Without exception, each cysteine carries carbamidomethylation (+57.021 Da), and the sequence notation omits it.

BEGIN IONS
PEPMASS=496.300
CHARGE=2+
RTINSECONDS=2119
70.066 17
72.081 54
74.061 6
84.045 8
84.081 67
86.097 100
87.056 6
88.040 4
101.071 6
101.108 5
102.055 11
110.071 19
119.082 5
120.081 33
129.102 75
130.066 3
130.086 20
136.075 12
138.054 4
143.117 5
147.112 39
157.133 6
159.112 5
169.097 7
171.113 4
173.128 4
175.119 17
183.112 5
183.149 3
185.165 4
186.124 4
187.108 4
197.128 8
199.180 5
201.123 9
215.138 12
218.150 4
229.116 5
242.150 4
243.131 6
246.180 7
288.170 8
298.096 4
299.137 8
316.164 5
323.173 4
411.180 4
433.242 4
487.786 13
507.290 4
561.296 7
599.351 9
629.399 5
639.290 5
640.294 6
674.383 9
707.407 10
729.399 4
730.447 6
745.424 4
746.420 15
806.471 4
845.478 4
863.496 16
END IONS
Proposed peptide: KGVSINFVK - confident
Calculated mass: 990.5862 Da
Share of listed intensity explained: 67%
Backbone bonds with an ion: 7 of 8
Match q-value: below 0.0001
Protein: RNA helicase (A0A7M7QEN9)
Residues: 368-376
Taxon: Nasonia vitripennis
Observed mass: 990.585 Da
Order not fixed by the main ion series: S4-I5
Peaks accounted for: 72.081 immonium V, 84.081 immonium K-NH3, 86.097 immonium L/I, 87.056 immonium N, 101.108 a1, 120.081 immonium F, 129.102 y1-H2O, 130.086 y1-NH3, 147.112 y1, 159.112 int(VS-CO), 169.097 b2-NH3, 173.128 int(SI-CO), 183.112 int(SI-H2O), 186.124 b2, 187.108 int(VS), 201.123 int(SI), 246.180 y2, 487.786 precursor-NH3++, 507.290 y4, 599.351 b6, 707.407 y6, 729.399 b7-NH3, 746.420 b7, 806.471 y7, 845.478 b8, 863.496 y8

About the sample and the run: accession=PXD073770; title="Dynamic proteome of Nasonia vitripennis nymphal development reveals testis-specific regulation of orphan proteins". This sample is of Nasonia vitripennis origin. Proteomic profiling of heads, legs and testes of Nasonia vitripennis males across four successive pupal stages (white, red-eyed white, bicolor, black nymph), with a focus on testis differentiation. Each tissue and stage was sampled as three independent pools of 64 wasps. The digesting enzyme was trypsin. The spectra were recorded on Q Exactive HF.